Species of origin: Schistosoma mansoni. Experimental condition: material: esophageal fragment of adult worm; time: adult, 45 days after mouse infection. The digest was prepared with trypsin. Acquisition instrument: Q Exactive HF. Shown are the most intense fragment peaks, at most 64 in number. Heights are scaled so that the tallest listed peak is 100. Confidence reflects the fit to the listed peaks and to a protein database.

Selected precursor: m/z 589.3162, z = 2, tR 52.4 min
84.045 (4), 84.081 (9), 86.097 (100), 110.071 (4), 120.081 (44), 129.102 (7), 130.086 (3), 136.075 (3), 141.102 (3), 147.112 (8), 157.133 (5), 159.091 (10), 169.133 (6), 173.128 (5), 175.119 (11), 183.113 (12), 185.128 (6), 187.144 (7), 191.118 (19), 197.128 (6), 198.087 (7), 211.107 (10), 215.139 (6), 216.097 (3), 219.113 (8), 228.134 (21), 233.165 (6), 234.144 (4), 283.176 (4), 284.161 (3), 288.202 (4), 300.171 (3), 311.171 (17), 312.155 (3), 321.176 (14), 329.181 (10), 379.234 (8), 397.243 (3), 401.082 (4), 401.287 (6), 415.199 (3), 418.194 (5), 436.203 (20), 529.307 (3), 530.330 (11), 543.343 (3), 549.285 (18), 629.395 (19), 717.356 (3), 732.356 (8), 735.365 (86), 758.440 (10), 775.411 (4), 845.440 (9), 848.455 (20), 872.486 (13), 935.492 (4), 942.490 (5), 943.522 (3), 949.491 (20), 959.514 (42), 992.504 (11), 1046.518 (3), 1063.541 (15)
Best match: AFSNEVELLR, probability 0.98
Mods: none | Precursor error: +3.4 ppm | Matched intensity: 39% | Cleavages seen: 8 of 9 | Protein: LTD domain-containing protein (A0A5K4FB57) | Protein positions: 96-105 | Protein's organism: Schistosoma mansoni | Precursor neutral mass: 1176.618 Da
Fragment matches:
y1 +R: 175.119
y2 +L: 288.202
y3 +L: 401.287
y4 +E: 530.330
y5 +V: 629.395
y6 +E: 758.440
y7 +N: 872.486
y8 +S: 959.514
b2 +AF: 219.113
y8-NH3: 942.490
a2: 191.118
Imm-E-H2O: 84.045
Imm-L/I: 86.097
Imm-F: 120.081
Apparently also in the isolation window: LNTIWLDSSK/2 at m/z 588.82, with y1 147.112, b2 228.134, y2 234.144, y3 321.176, b3 329.181, y4 436.203, y5 549.285, y6 735.365, y7 848.455, y9 1063.541